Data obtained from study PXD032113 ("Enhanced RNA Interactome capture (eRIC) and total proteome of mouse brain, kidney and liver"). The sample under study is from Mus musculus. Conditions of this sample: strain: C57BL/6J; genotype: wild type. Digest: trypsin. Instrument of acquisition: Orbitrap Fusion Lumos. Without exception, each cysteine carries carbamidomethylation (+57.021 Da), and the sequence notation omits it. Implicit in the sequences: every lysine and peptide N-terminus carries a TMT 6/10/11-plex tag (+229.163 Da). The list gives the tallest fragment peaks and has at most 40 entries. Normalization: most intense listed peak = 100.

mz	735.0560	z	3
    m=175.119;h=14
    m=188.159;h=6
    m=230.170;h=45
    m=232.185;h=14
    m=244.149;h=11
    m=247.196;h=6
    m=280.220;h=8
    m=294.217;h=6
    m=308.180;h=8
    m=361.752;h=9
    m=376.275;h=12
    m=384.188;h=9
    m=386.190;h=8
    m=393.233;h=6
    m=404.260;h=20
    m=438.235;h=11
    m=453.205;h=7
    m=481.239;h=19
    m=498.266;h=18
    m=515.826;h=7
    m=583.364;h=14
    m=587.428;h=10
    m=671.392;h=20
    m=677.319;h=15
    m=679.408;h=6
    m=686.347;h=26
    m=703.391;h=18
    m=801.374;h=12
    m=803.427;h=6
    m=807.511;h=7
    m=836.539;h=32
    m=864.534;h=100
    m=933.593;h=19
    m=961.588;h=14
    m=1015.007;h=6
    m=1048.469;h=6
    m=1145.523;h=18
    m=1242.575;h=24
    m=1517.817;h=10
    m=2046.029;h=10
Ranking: {"KYGGPPPGW[+3.9949]DSTPPER": "90%"}
Modifications: oxidation to kynurenine on W9 | Molecular formula: C94[13C]8H153N23[15N]2O29 | Precursor mass error: -0.6 ppm | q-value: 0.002 | From protein: APOBEC1 complementation factor (A1cf, Q5YD48) | Organism: Mus musculus | Observed mass: 2202.146 Da | Residues whose order the peaks leave open: Y2-G3, G8-W9, S11-T12, P13-E15
Labelled peaks:
ion	m/z
y1+	175.119
tag ion	230.170
b1++	294.217
y3-NH3+	384.188
b3++	404.260
y4-NH3+	481.239
y4+	498.266
b1+	587.428
y6+	686.347
y7+	801.374
b3+	807.511
a4+	836.539
b4+	864.534
a5+	933.593
b5+	961.588
y9+	1048.469
y10+	1145.523
y11+	1242.575
b10+	1517.817